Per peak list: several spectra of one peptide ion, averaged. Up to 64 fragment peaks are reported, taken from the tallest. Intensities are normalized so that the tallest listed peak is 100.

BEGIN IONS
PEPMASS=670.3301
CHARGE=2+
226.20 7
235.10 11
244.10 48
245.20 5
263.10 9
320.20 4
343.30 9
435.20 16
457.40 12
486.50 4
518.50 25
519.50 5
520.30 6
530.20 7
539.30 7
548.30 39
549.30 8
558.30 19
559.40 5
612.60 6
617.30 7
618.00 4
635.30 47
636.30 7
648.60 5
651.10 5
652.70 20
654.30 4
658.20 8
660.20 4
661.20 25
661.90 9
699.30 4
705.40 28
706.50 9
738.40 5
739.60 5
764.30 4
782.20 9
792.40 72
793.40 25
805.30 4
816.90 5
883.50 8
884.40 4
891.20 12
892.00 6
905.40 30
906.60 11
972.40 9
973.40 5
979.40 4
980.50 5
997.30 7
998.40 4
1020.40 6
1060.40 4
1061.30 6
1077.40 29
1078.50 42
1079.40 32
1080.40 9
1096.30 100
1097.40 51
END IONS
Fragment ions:
mz,ion
226.20,y2-H2O
235.10,a2
244.10,y2
263.10,b2
320.20,b3
343.30,y3
435.20,b4
457.40,y4
520.30,a5
530.20,b5-H2O
539.30,y10++
548.30,b5
549.30,b5 isotope
558.30,y5
559.40,y5 isotope
617.30,b6-H2O
635.30,b6
636.30,b6 isotope
661.20,precursor-H2O++
705.40,y6
706.50,y6 isotope
764.30,b7-H2O
782.20,b7
792.40,y7
793.40,y7 isotope
883.50,b8
884.40,b8 isotope
905.40,y8
906.60,y8 isotope
979.40,b9-H2O
980.50,b9-NH3
997.30,b9
998.40,b9 isotope
1020.40,y9
1077.40,y10
1078.50,b10-H2O
1079.40,b10-H2O isotope
1096.30,b10
1097.40,b10 isotope
Call: DFGDLSFTNVPK, secure
Formula: C61H90N14O20
Monoisotopic mass: 1338.6456 Da
Matched intensity: 81%
Bond coverage: 9 of 11
Protein match: Arginase-2, mitochondrial (Arg2, O08701)
Protein's organism: Rattus norvegicus
Residues whose order the peaks leave open: D1-F2, P11-K12

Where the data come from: The sample originates from Rattus norvegicus. Fragment ions were generated by CID. Expect fragment mass errors of up to 0.5 m/z.